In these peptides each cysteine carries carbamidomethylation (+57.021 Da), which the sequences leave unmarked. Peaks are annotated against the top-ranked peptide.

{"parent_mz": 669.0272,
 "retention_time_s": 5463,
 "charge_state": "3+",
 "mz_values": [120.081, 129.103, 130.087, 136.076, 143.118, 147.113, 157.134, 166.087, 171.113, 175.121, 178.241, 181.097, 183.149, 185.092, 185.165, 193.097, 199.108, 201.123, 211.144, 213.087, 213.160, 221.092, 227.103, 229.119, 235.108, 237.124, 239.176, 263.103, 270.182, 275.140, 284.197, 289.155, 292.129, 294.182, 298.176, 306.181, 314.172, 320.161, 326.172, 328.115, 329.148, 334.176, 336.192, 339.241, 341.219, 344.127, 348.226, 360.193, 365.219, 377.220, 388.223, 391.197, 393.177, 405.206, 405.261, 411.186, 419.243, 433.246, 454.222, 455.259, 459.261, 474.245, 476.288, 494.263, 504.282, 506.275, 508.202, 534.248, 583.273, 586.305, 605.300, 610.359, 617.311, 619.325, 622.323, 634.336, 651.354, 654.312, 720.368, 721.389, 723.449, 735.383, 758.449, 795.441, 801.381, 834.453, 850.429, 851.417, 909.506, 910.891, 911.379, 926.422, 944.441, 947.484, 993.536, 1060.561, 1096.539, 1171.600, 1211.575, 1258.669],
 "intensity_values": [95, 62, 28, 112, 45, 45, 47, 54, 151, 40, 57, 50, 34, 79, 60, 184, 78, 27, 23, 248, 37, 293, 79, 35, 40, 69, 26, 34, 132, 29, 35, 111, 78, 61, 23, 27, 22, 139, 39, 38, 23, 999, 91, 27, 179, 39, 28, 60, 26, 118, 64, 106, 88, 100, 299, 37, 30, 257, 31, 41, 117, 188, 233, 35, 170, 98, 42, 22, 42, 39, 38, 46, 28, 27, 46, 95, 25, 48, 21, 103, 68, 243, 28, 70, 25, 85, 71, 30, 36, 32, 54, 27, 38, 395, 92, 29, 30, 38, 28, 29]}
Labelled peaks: 175.121 (y1), 419.243 (y3), 506.275 (y4), 634.336 (y5), 735.383 (y6), 834.453 (y7), 1096.539 (y9), 1211.575 (y10), 211.144 (b2), 339.241 (b3), 610.359 (b6), 723.449 (b7), 909.506 (b9), 455.259 (b9++), 1171.600 (b11), 586.305 (b11++), 617.311 (y5-NH3), 494.263 (b5-NH3), 850.429 (b16-H2O++), 183.149 (a2), 120.081 (imm. F)
Proposed peptide: PLKDGVIADFDVTQSMLR (90%)
Chemical formula: C88H145N23O28S
Mass error: +12.3 ppm
Bond coverage: 12 of 17
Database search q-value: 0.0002
Measured neutral mass: 2004.060 Da
Residues the ladder does not order: P1-L2, D4-V6, F10-D11, M16-L17

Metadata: The sample derives from Moorella thermoacetica ATCC 39073. Sample details: strain: ATCC 39073. The sample was digested using trypsin. Recorded with HCD fragmentation (instrument: Orbitrap Fusion Lumos).